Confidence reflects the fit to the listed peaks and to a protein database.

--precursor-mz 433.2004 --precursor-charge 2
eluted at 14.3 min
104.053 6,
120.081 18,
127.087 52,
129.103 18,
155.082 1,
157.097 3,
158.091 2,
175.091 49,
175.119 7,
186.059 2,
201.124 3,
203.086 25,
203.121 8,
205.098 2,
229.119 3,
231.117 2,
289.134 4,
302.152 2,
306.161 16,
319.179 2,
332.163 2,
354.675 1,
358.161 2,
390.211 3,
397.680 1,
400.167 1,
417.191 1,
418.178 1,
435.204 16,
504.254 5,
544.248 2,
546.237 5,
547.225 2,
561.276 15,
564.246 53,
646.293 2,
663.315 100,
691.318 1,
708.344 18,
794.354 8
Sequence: AMVEEMR 0.99
Modifications: none; Elemental formula: C34H60N10O12S2; Calculated monoisotopic mass: 864.3834 Da; Cleavages seen: 6 of 6; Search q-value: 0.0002; Order not fixed by the main ion series: none
Ion assignments:
* 104.053 = M immonium
* 158.091 = y1-NH3
* 175.091 = a2
* 175.119 = y1
* 201.124 = int. VE-CO
* 203.086 = b2
* 203.121 = int. MV-CO
* 229.119 = int. VE
* 231.117 = int. MV
* 289.134 = y2-NH3
* 302.152 = b3
* 306.161 = y2
* 332.163 = y5^2
* 358.161 = int. VEE
* 397.680 = y6^2
* 417.191 = y3-H2O
* 418.178 = y3-NH3
* 435.204 = y3
* 546.237 = y4-H2O
* 547.225 = y4-NH3
* 564.246 = y4
* 646.293 = y5-NH3
* 663.315 = y5
* 794.354 = y6

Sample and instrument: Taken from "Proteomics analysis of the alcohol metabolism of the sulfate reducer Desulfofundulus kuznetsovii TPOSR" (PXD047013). organism=Desulfofundulus sp. TPOSR. Recorded for this sample: strain: TPOSR (DSM 110707); genome: GCF_011393055.1; material: cells; treatment: lactate (20 mM) as electron donor; time: mid-exponential phase. Digestion protease: trypsin. The mass spectrometer used was Orbitrap Exploris 480, with HCD as the fragmentation method.